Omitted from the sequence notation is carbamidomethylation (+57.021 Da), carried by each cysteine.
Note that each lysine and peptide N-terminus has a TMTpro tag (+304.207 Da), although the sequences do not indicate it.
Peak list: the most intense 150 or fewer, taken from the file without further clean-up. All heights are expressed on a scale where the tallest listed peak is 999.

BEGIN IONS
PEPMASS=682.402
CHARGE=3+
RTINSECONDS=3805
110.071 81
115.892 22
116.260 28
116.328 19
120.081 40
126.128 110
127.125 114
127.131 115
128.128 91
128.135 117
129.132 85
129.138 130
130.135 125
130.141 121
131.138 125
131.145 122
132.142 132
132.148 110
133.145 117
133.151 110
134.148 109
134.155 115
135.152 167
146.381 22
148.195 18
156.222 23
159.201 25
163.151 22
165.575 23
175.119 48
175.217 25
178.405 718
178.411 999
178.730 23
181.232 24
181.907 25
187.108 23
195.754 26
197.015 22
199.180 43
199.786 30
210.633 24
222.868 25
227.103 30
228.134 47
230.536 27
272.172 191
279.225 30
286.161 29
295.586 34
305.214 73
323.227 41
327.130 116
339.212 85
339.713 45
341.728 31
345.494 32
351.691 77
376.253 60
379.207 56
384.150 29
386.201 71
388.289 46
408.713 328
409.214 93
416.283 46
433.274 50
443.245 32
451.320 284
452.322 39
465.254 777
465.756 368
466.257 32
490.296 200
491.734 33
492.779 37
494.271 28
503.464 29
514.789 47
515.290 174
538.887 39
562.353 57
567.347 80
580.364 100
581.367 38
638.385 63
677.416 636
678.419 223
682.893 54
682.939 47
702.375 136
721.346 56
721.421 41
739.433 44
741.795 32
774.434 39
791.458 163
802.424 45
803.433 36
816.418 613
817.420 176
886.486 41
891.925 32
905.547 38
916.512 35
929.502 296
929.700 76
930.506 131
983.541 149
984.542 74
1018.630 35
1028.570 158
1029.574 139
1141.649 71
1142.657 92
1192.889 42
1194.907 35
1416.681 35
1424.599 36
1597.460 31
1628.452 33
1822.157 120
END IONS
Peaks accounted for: 677.42 is y3 | 816.42 is b6 | 929.50 is b7 | 451.32 is y1 | 678.42 is y3 isotope | 490.30 is b3 | 817.42 is b6 isotope | 135.15 is tag reporter | 791.46 is y4 | 1028.57 is b8 | 1029.57 is b8 isotope | 702.38 is b5 | 132.14 is tag reporter | 930.51 is b7 isotope | 129.14 is tag reporter | 131.14 is tag reporter | 130.14 is tag reporter | 131.15 is tag reporter | 130.14 is tag reporter | 128.14 is tag reporter | 133.15 is tag reporter | 327.13 is int PDN | 134.16 is tag reporter | 127.13 is tag reporter | 127.13 is tag reporter | 126.13 is tag reporter | 133.15 is tag reporter | 132.15 is tag reporter | 134.15 is tag reporter | 580.36 is y2 | 1142.66 is b9 isotope | 128.13 is tag reporter | 339.21 is y3++ | 129.13 is tag reporter | 305.21 is whole tag | 1141.65 is b9 | 376.25 is b1 | 562.35 is y2-H2O | 433.27 is b2 | 339.71 is y3++ isotope | 721.42 is y10-NH3++ | 452.32 is y1 isotope | 774.43 is y4-NH3 | 581.37 is y2 isotope | 384.15 is int GPDN
Possible identities:
* AGGPDNLVLLNPEK - 0.99
Bonds covered: 12 of 13 | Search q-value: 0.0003 | Measured neutral mass: 2044.184 Da | Peptide ends: one end was not made by the enzyme | Residues whose order the peaks leave open: P4-D5

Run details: Taxon: Homo sapiens. The sample: strain: HCT116; material: cell lysate; extract: soluble fraction after 48-58 °C heat gradient; multiplexed treatments: water control, O-acetyl-ADP-ribose, ADP-ribose, nicotinamide, NAD, AMP (1 mM each). Digestion: trypsin. Instrument: Orbitrap Fusion Lumos (fragmentation by HCD).